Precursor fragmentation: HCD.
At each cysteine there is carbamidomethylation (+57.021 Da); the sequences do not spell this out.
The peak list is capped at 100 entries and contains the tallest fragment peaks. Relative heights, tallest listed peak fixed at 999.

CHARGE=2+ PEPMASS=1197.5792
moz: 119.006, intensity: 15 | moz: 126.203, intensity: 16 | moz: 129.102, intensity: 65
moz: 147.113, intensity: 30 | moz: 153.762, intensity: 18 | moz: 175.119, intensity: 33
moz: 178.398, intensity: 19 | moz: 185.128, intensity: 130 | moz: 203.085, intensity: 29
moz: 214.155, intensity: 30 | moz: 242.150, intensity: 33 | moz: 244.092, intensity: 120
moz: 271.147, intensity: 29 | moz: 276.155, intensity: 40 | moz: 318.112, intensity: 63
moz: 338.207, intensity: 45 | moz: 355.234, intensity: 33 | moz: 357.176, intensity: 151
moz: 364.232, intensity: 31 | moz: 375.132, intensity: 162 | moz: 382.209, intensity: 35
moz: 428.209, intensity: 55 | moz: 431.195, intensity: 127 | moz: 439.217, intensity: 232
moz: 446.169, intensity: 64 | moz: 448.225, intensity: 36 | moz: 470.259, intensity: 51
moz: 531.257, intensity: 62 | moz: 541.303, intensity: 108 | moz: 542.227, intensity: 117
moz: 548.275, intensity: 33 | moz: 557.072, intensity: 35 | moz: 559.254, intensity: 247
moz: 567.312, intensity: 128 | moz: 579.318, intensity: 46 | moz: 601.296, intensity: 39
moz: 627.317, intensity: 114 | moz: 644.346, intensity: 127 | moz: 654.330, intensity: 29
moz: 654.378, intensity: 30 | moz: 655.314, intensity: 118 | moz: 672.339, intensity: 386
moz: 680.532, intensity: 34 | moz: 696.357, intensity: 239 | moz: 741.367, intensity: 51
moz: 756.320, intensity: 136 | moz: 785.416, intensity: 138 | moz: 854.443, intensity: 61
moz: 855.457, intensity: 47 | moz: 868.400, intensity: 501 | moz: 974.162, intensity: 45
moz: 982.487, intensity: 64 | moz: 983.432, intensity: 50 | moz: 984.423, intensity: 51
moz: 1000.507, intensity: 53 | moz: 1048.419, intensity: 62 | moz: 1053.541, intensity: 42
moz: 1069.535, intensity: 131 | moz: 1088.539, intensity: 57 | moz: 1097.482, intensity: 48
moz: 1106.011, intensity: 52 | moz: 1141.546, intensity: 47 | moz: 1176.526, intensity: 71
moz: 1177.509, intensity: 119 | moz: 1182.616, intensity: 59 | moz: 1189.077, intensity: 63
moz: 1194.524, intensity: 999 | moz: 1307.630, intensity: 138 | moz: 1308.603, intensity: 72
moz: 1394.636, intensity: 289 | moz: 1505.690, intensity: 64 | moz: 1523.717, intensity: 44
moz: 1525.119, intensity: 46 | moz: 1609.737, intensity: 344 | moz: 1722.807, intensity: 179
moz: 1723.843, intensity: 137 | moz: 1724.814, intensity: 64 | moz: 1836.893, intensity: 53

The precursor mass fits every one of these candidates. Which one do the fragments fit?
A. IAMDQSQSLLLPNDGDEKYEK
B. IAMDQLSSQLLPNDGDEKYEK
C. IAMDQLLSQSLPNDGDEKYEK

C, sequence IAMDQLLSQSLPNDGDEKYEK. Match counts for b and y ions: 14 for A, 16 for B and 20 for C.

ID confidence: 0.99
Ion assignments:
y1	147.113
y2	276.155
y3	439.217
y4	567.312
y5	696.357
y7	868.400
y8	983.432
y9	1097.482
y10	1194.524
y11	1307.630
y12	1394.636
y14	1609.737
y15	1722.807
y17 2+	982.487
b2	185.128
b4	431.195
b5	559.254
b6	672.339
b7	785.416
b9	1000.507
y1-H2O	129.102
y10-H2O	1176.526
y10-NH3	1177.509
y13-NH3	1505.690
b5-NH3	542.227
b6-H2O	654.330
b6-NH3	655.314
b8-H2O	854.443
b10-H2O	1069.535
b11-H2O	1182.616
a5	531.257
a6	644.346
precursor-NH3 2+	1189.077
AM internal	203.085
QL-CO internal	214.155
QL internal	242.150
DQ internal	244.092
AMD internal	318.112
QLL internal	355.234
DQL internal	357.176
MDQ internal	375.132
AMDQ internal	446.169
DQLL internal	470.259